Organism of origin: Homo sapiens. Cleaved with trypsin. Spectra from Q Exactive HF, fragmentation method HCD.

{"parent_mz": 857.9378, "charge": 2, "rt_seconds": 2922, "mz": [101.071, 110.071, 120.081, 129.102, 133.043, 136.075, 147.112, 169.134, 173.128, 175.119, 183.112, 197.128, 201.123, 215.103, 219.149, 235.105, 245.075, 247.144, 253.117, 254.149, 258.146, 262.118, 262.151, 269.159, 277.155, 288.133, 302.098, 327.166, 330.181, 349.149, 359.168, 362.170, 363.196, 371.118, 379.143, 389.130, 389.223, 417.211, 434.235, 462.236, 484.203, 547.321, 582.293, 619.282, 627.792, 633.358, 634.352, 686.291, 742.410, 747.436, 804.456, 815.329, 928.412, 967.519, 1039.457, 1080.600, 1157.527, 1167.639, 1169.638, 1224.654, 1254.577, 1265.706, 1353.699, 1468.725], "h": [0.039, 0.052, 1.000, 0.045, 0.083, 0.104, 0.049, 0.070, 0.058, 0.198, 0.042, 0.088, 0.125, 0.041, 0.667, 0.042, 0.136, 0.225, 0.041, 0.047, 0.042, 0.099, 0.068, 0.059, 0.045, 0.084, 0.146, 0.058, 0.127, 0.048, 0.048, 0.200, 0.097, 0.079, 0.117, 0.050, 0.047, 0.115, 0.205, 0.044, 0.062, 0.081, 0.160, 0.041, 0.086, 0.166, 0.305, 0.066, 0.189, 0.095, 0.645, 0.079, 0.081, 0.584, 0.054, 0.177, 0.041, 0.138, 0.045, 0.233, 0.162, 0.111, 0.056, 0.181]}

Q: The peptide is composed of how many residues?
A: 16 residues long.

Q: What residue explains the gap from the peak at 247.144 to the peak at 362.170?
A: Here the gap is 115.026, a match for aspartate (D) with its residue mass of 115.027.

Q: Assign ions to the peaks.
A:
175.119,y1 +R
262.151,y2 +S
363.196,y3 +T
434.235,y4 +A
547.321,y5 +I
634.352,y6 +S
747.436,y7 +L
804.456,y8 +G
967.519,y9 +Y
1080.600,y10 +L
1167.639,y11 +S
1224.654,y12 +G
1353.699,y13 +E
1468.725,y14 +D
247.144,b2 +FV
362.170,b3 +D
417.211,y4-NH3
219.149,a2
173.128,int(SL-CO)
183.112,int(SL-H2O)
201.123,int(SL)
215.103,int(VD)
245.075,int(DE)
258.146,int(GSL)
277.155,int(LY)
302.098,int(DEG)
389.130,int(DEGS)
120.081,Imm-F
136.075,Imm-Y

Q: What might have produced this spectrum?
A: FVDEGSLYGLSIATSR, probability 99%

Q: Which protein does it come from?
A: U3 small nucleolar RNA-associated protein 18 homolog (UTP18, Q9Y5J1), residues 420 to 435.

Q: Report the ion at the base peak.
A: That's Imm-F at m/z 120.081, in other words the immonium ion of phenylalanine.

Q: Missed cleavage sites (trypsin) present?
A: No missed sites.

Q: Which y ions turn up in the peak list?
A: y1, y2, y3, y4, y5, y6, y7, y8, y9, y10, y11, y12, y13 and y14.